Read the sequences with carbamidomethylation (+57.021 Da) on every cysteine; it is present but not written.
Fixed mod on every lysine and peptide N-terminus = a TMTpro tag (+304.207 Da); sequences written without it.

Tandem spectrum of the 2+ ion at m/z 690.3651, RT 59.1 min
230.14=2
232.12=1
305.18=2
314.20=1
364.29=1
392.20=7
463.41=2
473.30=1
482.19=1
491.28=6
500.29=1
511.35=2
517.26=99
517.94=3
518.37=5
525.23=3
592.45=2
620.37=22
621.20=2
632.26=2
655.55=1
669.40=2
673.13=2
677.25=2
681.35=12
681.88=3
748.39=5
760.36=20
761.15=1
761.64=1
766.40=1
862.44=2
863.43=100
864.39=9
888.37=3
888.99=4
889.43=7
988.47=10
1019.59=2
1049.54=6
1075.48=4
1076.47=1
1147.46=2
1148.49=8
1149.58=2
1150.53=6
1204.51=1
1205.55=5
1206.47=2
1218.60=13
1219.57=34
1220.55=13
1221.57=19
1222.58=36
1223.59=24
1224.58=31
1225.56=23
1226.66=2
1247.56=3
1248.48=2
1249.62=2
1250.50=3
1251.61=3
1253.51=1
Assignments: y(2) (232.12), b(1) (392.20), b(2) (491.28), y(4) (517.26), b(3) (620.37), b(3) isotope (621.20), y(5) (632.26), precursor-H2O²⁺ (681.35), b(5) (748.39), y(7) (760.36), b(6) (863.43), b(6) isotope (864.39), y(8) (889.43), y(9) (988.47), b(7) (1049.54), b(8) (1148.49), b(8) isotope (1149.58), b(9) (1205.55), b(9) isotope (1206.47)
Call: SVEGADWVGR 0.99
Mods: only the fixed ones
Precursor error: -0.7 ppm
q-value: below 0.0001
Measured neutral mass: 1378.716 Da
Residues the ladder does not order: G4-A5

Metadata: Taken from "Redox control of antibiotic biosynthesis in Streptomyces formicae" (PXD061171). The sample was taken from Streptomyces formicae. Sample details: material: whole-cell biomass; medium: SFM agar; time: 5 days growth. The protein sample was treated with trypsin for digestion. How were the spectra acquired? On Orbitrap Eclipse, using CID. Low-resolution MS/MS; allow 0.5 m/z on fragment masses.